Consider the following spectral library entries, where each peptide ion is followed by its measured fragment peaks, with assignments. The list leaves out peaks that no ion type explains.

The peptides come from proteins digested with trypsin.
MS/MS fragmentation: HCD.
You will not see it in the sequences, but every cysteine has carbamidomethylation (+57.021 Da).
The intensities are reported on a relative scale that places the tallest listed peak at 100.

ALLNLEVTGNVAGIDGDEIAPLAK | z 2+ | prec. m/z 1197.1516
185.1284(26) [b2]
200.1393(25) [y2-H2O]
201.1232(7) [y2-NH3]
218.1499(34) [y2]
228.1342(58) [int. VAG]
242.1497(6) [int. AGI]
273.1191(7) [int. TGN]
282.1809(24) [int. IAP]
298.2111(11) [b3]
314.1711(6) [int. EIA]
331.2337(9) [y3]
341.2183(23) [int. LLN]
353.2195(8) [int. APLA]
357.1762(17) [int. NLE]
372.1902(6) [int. VTGN]
395.2281(11) [b4-NH3]
412.2560(17) [b4]
417.1233(7) [int. DGDE]
428.2867(100) [y4]
456.2453(7) [int. NLEV]
499.3242(33) [y5]
508.3166(6) [b5-NH3]
525.3449(8) [b5]
654.3869(5) [b6]
741.4465(8) [y7]
913.5031(13) [y9]
1028.5261(13) [y10]
1269.6744(10) [y13]
1539.7899(5) [y16]
Confidence in the match: almost certain, 99%

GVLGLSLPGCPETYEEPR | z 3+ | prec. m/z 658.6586
136.0757(51) [Y immonium]
157.0968(18) [b2]
158.0920(16) [y1-NH3]
175.1189(61) [y1]
255.1448(23) [y2-NH3]
268.1649(22) [int. LPG]
270.1811(8) [b3]
272.1713(100) [y2]
284.1965(12) [int. LGL]
299.2084(13) [a4]
310.1412(7) [int. PET-H2O]
327.2029(13) [b4]
328.1502(9) [int. PET]
401.2135(12) [y3]
510.7342(7) [y8(2+)]
530.2593(15) [y4]
693.3181(21) [y5]
794.3679(41) [y6]
923.4052(10) [y7]
1020.4619(48) [y8]
Confidence in the match: almost certain, 99%

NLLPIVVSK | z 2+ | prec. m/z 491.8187
70.0657(22) [P immonium]
72.0814(18) [V immonium]
84.0812(14) [K-NH3 immonium]
86.0969(100) [L/I immonium]
87.0557(5) [a1]
129.1022(15) [y1-H2O]
130.0862(4) [y1-NH3]
147.1125(7) [y1]
183.1489(11) [int. LP-CO]
200.1392(34) [a2]
211.1080(2) [b2-NH3]
211.1438(18) [int. LP]
228.1339(11) [b2]
234.1447(6) [y2]
310.2121(15) [int. PIV]
321.7127(2) [y6(2+)]
323.2090(1) [b3-H2O]
324.2283(2) [int. LLP]
333.2126(5) [y3]
341.2183(4) [b3]
409.2819(3) [int. PIVV]
423.2932(2) [int. LPIV]
432.2814(5) [y4]
642.4185(5) [y6]
755.4957(1) [y7]
Confidence in the match: almost certain, 99%

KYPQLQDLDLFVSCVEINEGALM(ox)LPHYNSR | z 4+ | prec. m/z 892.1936
247.1442(7) [int. FV]
248.0697(22) [int. SC]
258.1080(6) [int. EGA]
260.1061(8) [int. CV]
261.1248(5) [y4-H2O(2+)]
261.1586(4) [int. LF]
262.1503(8) [y2]
292.1655(7) [b2]
301.1123(11) [int. NEG]
329.1275(6) [int. VSC-H2O]
339.2024(11) [int. PQL]
344.1455(7) [int. DLD]
347.1382(13) [int. VSC]
357.1763(9) [int. LQD]
372.1520(7) [int. NEGA]
376.1931(18) [y3]
387.1899(5) [y6(2+)]
389.1476(9) [int. CVE]
467.2635(10) [int. PQLQ]
472.2019(4) [int. QDLD]
476.1807(12) [int. SCVE]
485.2375(4) [int. QLQD]
539.2558(17) [y4]
582.2890(11) [int. PQLQD]
630.3648(4) [b5]
637.8174(5) [y11(2+)]
676.3158(10) [y5]
695.3734(5) [int. PQLQDL]
756.3428(7) [y6-NH3]
773.3687(100) [y6]
873.4482(6) [b7]
886.4526(25) [y7]
969.4899(18) [y8-CH4SO]
1033.4834(11) [y8]
1082.5734(12) [y9-CH4SO]
1101.5574(27) [b9]
1146.5709(9) [y9]
1153.6074(6) [y10-CH4SO]
1210.6313(16) [y11-CH4SO]
1214.6416(22) [b10]
1217.6216(5) [y10]
1274.6318(9) [y11]
1339.6736(6) [y12-CH4SO]
1361.7112(14) [b11]
1403.6779(4) [y12]
1453.7181(12) [y13-CH4SO]
1517.7136(7) [y13]
1566.7990(4) [y14-CH4SO]
Confidence in the match: almost certain, 99%

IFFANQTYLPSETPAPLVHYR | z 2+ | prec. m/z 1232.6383
169.0963(4) [int. PA]
175.1188(19) [y1]
185.0910(7) [int. PS]
186.0872(5) [int. AN]
191.1160(6) [int. FA-CO]
211.1417(5) [int. LP]
219.1103(5) [int. FA]
233.1634(24) [a2]
243.1082(17) [int. NQ]
261.1591(37) [b2]
267.1487(4) [int. FF-CO]
295.1433(8) [int. FF]
301.1272(5) [int. HY]
326.1465(9) [int. NQT-H2O]
333.1560(10) [int. FAN]
338.1812(10) [y2]
344.1541(4) [int. NQT]
366.1803(8) [int. FFA]
408.2267(14) [b3]
458.2157(9) [y3-NH3]
475.2405(12) [y3]
479.2665(4) [b4]
574.3107(6) [y4]
767.4177(6) [y6-NH3]
784.4480(11) [y6]
805.3829(5) [b7-NH3]
952.5378(21) [y8]
1053.5808(14) [y9]
1269.6561(6) [y11]
1349.6888(13) [y12-NH3]
1366.7067(100) [y12]
1479.7952(21) [y13]
1642.8461(14) [y14]
1643.8551(19) [y14 13C]
1743.9150(13) [y15]
1985.9884(5) [y17]
Confidence in the match: almost certain, 99%